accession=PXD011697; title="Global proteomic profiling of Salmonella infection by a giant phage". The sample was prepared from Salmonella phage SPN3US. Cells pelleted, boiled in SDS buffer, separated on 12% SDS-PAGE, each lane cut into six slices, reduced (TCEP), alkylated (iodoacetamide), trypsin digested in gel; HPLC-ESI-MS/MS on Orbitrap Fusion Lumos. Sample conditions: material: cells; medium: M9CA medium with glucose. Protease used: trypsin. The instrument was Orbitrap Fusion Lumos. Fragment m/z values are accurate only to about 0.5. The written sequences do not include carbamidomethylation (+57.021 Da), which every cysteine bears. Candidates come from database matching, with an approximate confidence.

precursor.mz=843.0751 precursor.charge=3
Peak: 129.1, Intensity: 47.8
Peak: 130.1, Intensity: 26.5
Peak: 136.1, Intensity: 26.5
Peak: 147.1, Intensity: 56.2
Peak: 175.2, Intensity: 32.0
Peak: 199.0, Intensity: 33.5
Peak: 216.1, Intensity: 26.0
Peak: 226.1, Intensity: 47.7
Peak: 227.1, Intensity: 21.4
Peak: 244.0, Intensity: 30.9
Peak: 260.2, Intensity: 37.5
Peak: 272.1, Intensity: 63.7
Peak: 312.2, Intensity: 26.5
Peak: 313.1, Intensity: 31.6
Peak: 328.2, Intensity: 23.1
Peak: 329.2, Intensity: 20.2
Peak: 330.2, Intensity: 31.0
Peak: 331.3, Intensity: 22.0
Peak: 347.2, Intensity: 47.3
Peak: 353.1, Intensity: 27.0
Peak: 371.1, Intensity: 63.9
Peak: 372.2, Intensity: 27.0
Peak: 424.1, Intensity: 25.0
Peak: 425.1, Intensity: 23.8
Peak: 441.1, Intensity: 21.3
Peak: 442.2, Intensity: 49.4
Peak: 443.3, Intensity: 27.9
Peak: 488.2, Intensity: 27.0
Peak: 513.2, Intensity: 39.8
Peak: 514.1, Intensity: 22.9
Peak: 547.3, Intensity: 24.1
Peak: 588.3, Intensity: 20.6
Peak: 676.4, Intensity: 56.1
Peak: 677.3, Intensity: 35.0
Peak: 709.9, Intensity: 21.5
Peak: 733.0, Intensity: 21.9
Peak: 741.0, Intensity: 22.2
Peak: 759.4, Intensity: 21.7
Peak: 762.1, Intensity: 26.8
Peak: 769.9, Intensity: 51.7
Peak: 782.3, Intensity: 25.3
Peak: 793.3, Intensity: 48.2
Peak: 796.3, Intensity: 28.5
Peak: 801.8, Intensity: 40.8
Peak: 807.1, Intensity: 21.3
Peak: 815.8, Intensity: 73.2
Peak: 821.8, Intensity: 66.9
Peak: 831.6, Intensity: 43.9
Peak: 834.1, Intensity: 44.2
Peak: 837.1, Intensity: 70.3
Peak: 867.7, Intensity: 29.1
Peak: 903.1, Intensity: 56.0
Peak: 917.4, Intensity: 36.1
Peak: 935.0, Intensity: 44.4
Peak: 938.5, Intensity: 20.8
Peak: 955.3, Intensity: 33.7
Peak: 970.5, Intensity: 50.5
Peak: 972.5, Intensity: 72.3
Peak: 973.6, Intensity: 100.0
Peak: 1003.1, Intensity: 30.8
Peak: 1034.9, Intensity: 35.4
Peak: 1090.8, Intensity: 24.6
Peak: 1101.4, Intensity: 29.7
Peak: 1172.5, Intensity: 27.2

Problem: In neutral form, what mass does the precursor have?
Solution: 2526.203 Da, which is the difference m/z − 1.00728 multiplied by 3.

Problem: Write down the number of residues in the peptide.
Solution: A total of 23 residues.

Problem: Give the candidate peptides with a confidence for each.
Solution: ENSQEAHEAIRPSDVAVM(ox)AESLK, 99%

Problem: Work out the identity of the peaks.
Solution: y1-H2O = 129.1; y1 = 147.1; a2 = 216.1; b2 = 244.0; y2 = 260.2; b3-H2O = 313.1; y3 = 347.2; b4-H2O = 441.1; y5 = 547.3; b5 = 588.3; y13^2 = 709.9; y21^3 = 762.1; y7 = 793.3; b7 = 796.3; y15^2 = 801.8; precursor-H2O^3 = 837.1; b17^2 = 917.4; y17^2 = 935.0; y18^2 = 970.5; y19^2 = 1034.9